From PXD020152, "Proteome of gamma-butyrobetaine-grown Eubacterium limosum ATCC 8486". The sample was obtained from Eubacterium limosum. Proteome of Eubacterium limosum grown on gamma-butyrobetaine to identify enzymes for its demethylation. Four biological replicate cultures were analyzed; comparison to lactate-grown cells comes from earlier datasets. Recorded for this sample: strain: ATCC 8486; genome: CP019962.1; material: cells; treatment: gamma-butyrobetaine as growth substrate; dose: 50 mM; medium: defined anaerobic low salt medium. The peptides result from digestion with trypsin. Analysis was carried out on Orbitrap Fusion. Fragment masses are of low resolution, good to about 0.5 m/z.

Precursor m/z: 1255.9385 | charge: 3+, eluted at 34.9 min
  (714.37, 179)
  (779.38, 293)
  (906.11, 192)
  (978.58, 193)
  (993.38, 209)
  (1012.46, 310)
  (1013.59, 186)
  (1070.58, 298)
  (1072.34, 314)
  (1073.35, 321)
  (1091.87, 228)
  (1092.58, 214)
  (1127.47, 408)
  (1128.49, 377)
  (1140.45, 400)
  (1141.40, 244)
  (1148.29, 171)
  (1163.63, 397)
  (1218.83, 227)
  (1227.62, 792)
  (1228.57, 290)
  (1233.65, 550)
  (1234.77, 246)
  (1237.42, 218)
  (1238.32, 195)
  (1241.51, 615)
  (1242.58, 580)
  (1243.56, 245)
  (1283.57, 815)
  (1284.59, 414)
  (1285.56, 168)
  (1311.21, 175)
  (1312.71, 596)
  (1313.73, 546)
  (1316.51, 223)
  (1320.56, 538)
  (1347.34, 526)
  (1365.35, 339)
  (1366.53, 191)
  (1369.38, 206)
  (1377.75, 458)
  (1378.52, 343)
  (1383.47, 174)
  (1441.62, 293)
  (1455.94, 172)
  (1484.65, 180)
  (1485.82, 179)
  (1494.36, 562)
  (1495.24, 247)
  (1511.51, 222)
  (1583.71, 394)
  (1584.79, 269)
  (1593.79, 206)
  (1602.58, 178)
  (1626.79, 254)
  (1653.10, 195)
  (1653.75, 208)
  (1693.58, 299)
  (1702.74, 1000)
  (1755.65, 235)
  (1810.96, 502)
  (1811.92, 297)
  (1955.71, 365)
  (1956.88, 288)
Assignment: RVEDTLNAIDGVSNVQVSLEDAQATM(+15.99)DVTDTVTDK (prob. 99%)
Formula: C154H257N43O64S
Theoretical neutral mass: 3764.7898 Da
Error: +1.0 ppm
Share of listed intensity explained: 60%
Measured neutral mass: 3764.794 Da
Residues whose order the peaks leave open: R1-L6, N7-I9, G11-V12, S13-N14, Q16-V17, S18-L19, D27-V28, T29-D30, T33-K35
Peaks accounted for: 779.38 = y7; 993.38 = y9; 1140.45 = y10; 1241.51 = y11; 1312.71 = y12; 1511.51 = y14; 1626.79 = y15; 1755.65 = y16; 1955.71 = y18; 978.58 = y18 2+; 1091.87 = y20 2+; 1320.56 = y25 2+; 1377.75 = y26 2+; 714.37 = b6; 1012.46 = b9; 1127.47 = b10; 1283.57 = b12; 1484.65 = b14; 1583.71 = b15; 906.11 = b17 2+; 1070.58 = b20 2+; 1163.63 = b22 2+; 1227.62 = b23 2+; 1494.36 = b28 2+; 1602.58 = b30 2+; 1653.10 = b31 2+; 1702.74 = b32 2+; 1311.21 = y25-H2O 2+; 1013.59 = b9 M+1; 1242.58 = y11 M+1; 1284.59 = b12 M+1; 1485.82 = b14 M+1; 1584.79 = b15 M+1; 1956.88 = y18 M+1